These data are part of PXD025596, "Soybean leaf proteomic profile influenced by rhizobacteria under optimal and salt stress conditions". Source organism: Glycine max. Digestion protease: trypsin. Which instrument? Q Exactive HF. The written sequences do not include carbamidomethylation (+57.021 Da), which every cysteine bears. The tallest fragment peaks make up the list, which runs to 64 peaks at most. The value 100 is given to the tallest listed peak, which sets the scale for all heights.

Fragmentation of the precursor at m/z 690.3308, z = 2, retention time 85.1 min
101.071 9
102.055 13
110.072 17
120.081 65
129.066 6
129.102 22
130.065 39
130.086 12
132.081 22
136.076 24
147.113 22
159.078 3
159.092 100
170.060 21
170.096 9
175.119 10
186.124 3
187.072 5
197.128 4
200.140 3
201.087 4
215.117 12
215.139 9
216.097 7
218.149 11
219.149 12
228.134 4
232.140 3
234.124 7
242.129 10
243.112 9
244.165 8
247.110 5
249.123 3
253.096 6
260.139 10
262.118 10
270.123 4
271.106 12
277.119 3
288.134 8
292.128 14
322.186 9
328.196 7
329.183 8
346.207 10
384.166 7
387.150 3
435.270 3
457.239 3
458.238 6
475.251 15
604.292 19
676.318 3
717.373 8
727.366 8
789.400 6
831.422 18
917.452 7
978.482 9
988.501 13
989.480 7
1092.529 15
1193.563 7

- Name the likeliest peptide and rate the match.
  {"WTNFNLEEQAK": "very strong"}

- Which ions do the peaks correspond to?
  {"imm(Q)": 101.07, "imm(E)": 102.06, "imm(F)": 120.08, "y1-18": 129.10, "y1-17": 130.09, "y1": 147.11, "imm(W)": 159.09, "y2-18": 200.14, "int. TN": 216.10, "y2": 218.15, "int. NL": 228.13, "int. NF-28": 234.12, "a2": 260.14, "int. NF": 262.12, "b2-18": 270.12, "b2": 288.13, "y3-18": 328.20, "y3-17": 329.18, "y3": 346.21, "b3-18": 384.17, "int. EEQ": 387.15, "y4-18": 457.24, "y4": 475.25, "y5": 604.29, "y6": 717.37, "y7": 831.42, "y8": 978.48, "y9": 1092.53, "y10": 1193.56}

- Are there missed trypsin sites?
  None present.

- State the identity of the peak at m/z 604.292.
  m/z 604.292: y5, the last 5 residues (EEQAK), charge 1+.